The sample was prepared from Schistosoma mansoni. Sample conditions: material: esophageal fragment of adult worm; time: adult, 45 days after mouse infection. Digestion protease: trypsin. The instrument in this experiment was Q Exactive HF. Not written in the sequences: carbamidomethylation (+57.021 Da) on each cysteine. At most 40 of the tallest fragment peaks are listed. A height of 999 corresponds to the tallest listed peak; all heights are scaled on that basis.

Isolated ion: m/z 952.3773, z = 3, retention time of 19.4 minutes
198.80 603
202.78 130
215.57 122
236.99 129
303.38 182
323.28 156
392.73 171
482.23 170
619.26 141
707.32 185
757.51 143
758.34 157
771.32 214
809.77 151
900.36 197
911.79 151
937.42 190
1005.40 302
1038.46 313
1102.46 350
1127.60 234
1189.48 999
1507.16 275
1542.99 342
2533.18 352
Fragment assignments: y4 = 482.23; y7 +SSD = 771.32; y8 +E = 900.36; b8 = 758.34; b10 +CS = 1005.40; b11 +P = 1102.46; b12 +S = 1189.48; y7-CH4SO = 707.32; y10-CH4SO = 1038.46
Plausible peptides:
* SGAGDKNQCSPSTSCESTTESSDM(+15.99)TSK (fairly confident, 90%)
Elemental formula: C106H175N33O53S3; Mass error: -2.6 ppm; Explained intensity: 45%; Backbone bonds with an ion: 7 of 26; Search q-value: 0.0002; Organism: Schistosoma mansoni; Precursor neutral mass: 2854.110 Da